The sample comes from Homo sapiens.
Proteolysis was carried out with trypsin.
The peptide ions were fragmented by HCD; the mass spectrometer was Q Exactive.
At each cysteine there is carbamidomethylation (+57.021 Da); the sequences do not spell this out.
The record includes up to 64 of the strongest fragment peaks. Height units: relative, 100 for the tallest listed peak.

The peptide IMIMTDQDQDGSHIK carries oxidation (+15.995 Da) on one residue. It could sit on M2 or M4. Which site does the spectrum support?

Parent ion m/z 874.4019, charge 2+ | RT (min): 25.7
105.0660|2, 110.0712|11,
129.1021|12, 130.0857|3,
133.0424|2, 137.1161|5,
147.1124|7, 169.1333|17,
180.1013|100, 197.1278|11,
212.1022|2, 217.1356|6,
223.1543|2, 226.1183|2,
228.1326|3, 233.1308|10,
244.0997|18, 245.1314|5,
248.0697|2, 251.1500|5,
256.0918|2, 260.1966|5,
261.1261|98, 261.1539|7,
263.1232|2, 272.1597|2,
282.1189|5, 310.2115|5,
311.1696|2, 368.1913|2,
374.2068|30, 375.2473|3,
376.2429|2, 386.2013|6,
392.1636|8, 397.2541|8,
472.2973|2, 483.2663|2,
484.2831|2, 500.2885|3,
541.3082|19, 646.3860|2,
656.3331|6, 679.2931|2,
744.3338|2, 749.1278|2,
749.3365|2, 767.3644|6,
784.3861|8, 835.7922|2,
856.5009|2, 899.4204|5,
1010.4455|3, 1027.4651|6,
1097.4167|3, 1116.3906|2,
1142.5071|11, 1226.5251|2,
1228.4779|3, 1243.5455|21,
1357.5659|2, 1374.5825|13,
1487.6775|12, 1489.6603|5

It is M2, and not M4, that fits b2 at 261.1261, b3 at 374.2068 and y12 at 1374.5825. The modification is on M2: IM(+15.99)IMTDQDQDGSHIK.

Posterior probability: 99%
Annotated peaks:
y1 147.1124
y2 260.1966
y3 397.2541
y4 484.2831
y5 541.3082
y6 656.3331
y7 784.3861
y8 899.4204
y9 1027.4651
y10 1142.5071
y11 1243.5455
y12 1374.5825
y13 1487.6775
y13++ 744.3338
b2 261.1261
b3 374.2068
y1-H2O 129.1021
y1-NH3 130.0857
y7-NH3 767.3644
y9-NH3 1010.4455
y11-NH3 1226.5251
y12-NH3 1357.5659
y12-NH3++ 679.2931
b2-CH4SO 197.1278
b3-CH4SO 310.2115
a2 233.1308
internal IM-CO 217.1356
internal HI-CO 223.1543
internal IM 245.1314
internal HI 251.1500
internal GSH 282.1189
internal M(+15.99)IM 392.1636
immonium H 110.0712